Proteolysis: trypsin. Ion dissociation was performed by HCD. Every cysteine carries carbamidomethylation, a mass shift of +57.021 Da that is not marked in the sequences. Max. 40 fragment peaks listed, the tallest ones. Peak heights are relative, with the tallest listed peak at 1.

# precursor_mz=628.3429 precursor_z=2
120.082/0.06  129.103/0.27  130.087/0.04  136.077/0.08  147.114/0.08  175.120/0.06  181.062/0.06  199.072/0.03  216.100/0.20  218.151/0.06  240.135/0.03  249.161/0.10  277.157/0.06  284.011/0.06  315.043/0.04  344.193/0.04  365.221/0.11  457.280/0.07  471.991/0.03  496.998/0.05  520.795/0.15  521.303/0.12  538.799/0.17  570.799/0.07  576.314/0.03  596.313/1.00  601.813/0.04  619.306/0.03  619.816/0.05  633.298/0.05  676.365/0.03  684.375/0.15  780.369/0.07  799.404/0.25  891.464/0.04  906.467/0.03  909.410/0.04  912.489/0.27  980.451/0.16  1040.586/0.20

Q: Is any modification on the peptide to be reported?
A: None to report.

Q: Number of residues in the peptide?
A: The peptide has 11 residues.

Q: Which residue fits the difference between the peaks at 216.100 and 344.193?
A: With a residue mass of 128.095, lysine (K) matches the gap of 128.093.

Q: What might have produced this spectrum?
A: SQKIDYGVFAK (99%)

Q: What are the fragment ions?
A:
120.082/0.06 [imm. F]  129.103/0.27 [y1-18]  130.087/0.04 [y1-17]  136.077/0.08 [imm. Y]  147.114/0.08 [y1]  175.120/0.06 [?]  181.062/0.06 [?]  199.072/0.03 [b2-17]  216.100/0.20 [b2]  218.151/0.06 [y2]  240.135/0.03 [?]  249.161/0.10 [?]  277.157/0.06 [?]  284.011/0.06 [?]  315.043/0.04 [?]  344.193/0.04 [b3]  365.221/0.11 [y3]  457.280/0.07 [b4]  471.991/0.03 [?]  496.998/0.05 [?]  520.795/0.15 [y9^2]  521.303/0.12 [?]  538.799/0.17 [?]  570.799/0.07 [?]  576.314/0.03 [y10-17^2]  596.313/1.00 [?]  601.813/0.04 [?]  619.306/0.03 [?]  619.816/0.05 [?]  633.298/0.05 [?]  676.365/0.03 [?]  684.375/0.15 [y6]  780.369/0.07 [?]  799.404/0.25 [y7]  891.464/0.04 [b8]  906.467/0.03 [?]  909.410/0.04 [?]  912.489/0.27 [y8]  980.451/0.16 [?]  1040.586/0.20 [y9]